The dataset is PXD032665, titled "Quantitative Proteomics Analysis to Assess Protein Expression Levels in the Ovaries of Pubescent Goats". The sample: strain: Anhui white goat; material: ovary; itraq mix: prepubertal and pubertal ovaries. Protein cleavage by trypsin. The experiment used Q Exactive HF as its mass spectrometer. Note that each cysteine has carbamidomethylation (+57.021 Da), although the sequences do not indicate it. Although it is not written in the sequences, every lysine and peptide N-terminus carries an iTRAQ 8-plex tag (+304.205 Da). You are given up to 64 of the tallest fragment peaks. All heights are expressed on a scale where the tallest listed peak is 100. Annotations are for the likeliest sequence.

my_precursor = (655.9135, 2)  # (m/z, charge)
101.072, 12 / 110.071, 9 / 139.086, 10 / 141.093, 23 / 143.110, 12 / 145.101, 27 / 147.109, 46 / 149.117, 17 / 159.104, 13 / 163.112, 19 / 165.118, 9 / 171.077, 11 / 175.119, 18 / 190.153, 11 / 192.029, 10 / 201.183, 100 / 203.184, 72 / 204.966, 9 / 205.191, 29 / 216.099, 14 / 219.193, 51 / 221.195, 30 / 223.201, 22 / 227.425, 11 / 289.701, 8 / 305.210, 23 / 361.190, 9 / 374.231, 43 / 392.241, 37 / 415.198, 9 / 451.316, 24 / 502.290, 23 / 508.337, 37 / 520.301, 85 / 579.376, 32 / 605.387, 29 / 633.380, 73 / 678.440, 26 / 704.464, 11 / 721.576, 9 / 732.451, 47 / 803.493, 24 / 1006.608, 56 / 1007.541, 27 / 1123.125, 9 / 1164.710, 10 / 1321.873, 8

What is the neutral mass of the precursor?
Neutral mass = 2 × (m/z − 1.00728) = 1309.812 Da.

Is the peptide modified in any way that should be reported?
None.

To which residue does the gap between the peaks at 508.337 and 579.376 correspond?
The step is 71.039; alanine (A) has residue mass 71.037 and matches it.

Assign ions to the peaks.
y1 +K (451.32), y2 +G (508.34), y3 +A (579.38), y4 +V (678.44), b1 +S (392.24), b2 +Q (520.30), b3 +L (633.38), b4 +V (732.45), b5 +A (803.49), b2-18 (502.29), a3 (605.39), immonium Q (101.07), tag ion (305.21)

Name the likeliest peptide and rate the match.
SQLVAGK, probability 0.99